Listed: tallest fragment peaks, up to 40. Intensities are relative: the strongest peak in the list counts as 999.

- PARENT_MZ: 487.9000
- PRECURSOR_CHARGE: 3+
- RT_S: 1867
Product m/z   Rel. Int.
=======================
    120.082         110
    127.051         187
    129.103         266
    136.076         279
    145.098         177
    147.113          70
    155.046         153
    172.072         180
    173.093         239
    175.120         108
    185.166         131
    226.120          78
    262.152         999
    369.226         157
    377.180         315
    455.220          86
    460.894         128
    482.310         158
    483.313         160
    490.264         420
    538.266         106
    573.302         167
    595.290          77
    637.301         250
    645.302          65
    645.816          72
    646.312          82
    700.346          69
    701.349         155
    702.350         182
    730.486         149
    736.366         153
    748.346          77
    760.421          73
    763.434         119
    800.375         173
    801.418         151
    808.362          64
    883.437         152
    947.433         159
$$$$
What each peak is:
175.120,y1+ +R
262.152,y2+ +S
377.180,y3+ +D
490.264,y4+ +L
637.301,y5+ +M[Oxidation]
947.433,y7+ +FY
538.266,y8++ +K
595.290,y9++ +N
645.816,y10++ +T
172.072,b2+ +GN
573.302,y5-CH4SO+
736.366,y6-CH4SO+
883.437,y7-CH4SO+
155.046,b2-NH3+
645.302,b6-NH3+
808.362,b7-NH3+
120.082,imm F
136.076,imm Y
646.312,y10++ iso1
Candidate: GNTNKFYM[Oxidation]LDSR (prob. 99%)
Calculated monoisotopic mass: 1460.6718 Da
Precursor error: +4.3 ppm
Intensity explained: 57%
Protein: Kelch domain-containing protein 2 (KLHDC2, Q9Y2U9)
Residues: 113-124
Organism: Homo sapiens
Precursor neutral mass: 1460.678 Da

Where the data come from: The biological material was derived from Homo sapiens. Digestion was done with trypsin. These are HCD spectra.